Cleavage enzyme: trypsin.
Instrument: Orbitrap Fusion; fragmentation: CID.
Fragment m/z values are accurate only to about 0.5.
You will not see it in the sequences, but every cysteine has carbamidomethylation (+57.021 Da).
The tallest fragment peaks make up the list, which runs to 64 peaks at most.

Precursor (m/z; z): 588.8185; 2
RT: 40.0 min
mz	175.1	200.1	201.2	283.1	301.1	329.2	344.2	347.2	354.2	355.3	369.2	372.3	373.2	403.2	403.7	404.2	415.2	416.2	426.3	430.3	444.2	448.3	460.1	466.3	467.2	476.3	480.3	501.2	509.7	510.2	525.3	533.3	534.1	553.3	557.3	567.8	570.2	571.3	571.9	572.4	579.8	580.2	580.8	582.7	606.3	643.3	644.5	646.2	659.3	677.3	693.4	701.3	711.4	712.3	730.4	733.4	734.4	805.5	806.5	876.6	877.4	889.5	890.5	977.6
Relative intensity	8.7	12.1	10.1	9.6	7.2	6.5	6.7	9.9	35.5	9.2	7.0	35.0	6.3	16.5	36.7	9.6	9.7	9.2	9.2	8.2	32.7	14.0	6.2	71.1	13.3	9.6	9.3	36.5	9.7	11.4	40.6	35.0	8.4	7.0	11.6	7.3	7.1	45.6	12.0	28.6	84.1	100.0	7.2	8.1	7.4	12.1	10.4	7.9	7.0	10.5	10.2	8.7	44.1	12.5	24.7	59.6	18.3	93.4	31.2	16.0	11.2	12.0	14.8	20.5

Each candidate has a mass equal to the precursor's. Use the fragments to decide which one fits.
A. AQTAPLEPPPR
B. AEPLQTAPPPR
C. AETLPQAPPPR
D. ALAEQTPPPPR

A. Number of matched b and y ions: 13 for A, 6 for B, 7 for C and 5 for D.

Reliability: 0.99
Fragment annotation: 175.1: y1, 200.1: b2, 301.1: b3, 344.2: a4, 354.2: b4-H2O, 369.2: y3, 372.3: b4, 373.2: b4 isotope, 403.7: y7++, 448.3: y4-H2O, 466.3: y4, 467.2: y4 isotope, 553.3: y10++, 580.2: prec-H2O++, 693.4: b7-H2O, 711.4: b7, 712.3: b7 isotope, 805.5: y7, 806.5: y7 isotope, 876.6: y8, 877.4: y8 isotope, 977.6: y9